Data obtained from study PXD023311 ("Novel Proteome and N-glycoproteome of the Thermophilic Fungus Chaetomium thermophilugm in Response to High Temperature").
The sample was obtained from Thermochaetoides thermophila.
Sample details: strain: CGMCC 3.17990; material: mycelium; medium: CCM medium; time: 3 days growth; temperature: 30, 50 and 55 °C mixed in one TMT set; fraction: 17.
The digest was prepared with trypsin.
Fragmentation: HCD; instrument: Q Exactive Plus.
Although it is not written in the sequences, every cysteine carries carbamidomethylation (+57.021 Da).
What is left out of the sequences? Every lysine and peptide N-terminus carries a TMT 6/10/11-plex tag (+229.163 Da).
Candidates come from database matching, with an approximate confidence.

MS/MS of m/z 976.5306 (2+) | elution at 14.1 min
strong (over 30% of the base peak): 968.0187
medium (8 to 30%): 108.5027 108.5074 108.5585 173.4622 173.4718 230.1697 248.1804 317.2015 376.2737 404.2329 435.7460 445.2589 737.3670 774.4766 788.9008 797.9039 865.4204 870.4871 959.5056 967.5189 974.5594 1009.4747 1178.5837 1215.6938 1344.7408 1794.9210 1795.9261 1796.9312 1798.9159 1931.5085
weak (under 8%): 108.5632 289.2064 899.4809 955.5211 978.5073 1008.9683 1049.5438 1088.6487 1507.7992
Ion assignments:
376.2737  y1
774.4766  y4
974.5594  y6
1215.6938  y8
1344.7408  y9
1507.7992  y10
317.2015  b1
445.2589  b2
737.3670  b4
865.4204  b5
978.5073  b6
1049.5438  b7
1178.5837  b8
788.9008  b11(2+)
289.2064  a1
967.5189  precursor-H2O(2+)
968.0187  precursor-NH3(2+)
230.1697  cleaved tag
Peptide: SQYEQLAEQNRK
Conf.: firm, 99%
Modified residues: only the fixed ones
Elemental formula: C78[13C]8H140N22[15N]2O27
Calculated monoisotopic mass: 1951.0529 Da
Mass error: -3.2 ppm
Explained intensity: 52%
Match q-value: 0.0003
Source protein: Keratin, type I cytoskeletal 10 (KRT10, P13645)
Precursor neutral mass: 1951.047 Da